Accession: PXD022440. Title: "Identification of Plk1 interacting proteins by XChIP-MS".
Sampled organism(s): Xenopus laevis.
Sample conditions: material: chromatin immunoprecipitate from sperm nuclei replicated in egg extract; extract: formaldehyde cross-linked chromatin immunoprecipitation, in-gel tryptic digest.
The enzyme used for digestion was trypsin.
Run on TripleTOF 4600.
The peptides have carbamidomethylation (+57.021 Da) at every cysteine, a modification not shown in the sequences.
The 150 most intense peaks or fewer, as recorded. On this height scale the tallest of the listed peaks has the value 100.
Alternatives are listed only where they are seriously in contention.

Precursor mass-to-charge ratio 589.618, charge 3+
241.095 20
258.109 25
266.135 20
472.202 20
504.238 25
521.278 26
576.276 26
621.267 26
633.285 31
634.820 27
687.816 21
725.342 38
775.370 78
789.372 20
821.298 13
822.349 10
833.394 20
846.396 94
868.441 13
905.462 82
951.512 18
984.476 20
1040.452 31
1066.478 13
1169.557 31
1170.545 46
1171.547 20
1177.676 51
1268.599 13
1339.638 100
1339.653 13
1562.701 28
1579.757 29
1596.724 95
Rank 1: GIEQAVEGHAAAEEEAR
Reliability: very likely, 90%
Chemical formula: C72H115N23O29 | Intensity explained: 46% | Bond coverage: 7 of 16 | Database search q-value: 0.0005
Labelled peaks:
int. EQ 258.11
y4 504.24
y5 633.29
b14-H2O++ 687.82
y14-H2O++ 725.34
y7 775.37
y8 846.40
y12 1268.60
y13 1339.64
y15 1596.72